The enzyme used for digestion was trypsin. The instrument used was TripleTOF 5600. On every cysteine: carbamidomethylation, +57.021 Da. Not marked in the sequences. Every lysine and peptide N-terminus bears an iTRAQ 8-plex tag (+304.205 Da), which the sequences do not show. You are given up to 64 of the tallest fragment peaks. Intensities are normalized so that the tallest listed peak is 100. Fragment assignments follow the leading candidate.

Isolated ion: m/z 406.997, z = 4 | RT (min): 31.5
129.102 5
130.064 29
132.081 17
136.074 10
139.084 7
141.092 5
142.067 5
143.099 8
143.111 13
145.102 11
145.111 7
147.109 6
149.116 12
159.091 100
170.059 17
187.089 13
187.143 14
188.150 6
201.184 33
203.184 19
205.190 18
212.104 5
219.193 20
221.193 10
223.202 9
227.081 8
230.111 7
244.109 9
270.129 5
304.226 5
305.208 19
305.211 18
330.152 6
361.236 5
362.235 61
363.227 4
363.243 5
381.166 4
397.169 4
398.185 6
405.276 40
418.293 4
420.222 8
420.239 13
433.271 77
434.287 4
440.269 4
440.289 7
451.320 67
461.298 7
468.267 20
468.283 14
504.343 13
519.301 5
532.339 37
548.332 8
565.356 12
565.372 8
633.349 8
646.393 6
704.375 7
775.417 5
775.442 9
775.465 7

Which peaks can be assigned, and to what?
451.320 → y1 +K
565.356 → y2 +N
362.235 → b1 +G
433.271 → b2 +A
532.339 → b3 +V
775.442 → b5 +WG
434.287 → y1-NH3
548.332 → y2-NH3
405.276 → a2
504.343 → a3
244.109 → internal-WG
159.091 → W immonium
305.211 → tag ion

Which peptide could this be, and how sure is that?
GAVWGATLNK
Posterior probability: 99%
Other contenders: none in contention

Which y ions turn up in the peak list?
y1 and y2.

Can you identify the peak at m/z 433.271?
The signal at m/z 433.271 is annotated b2: the first 2 residues (GA), charge 1+.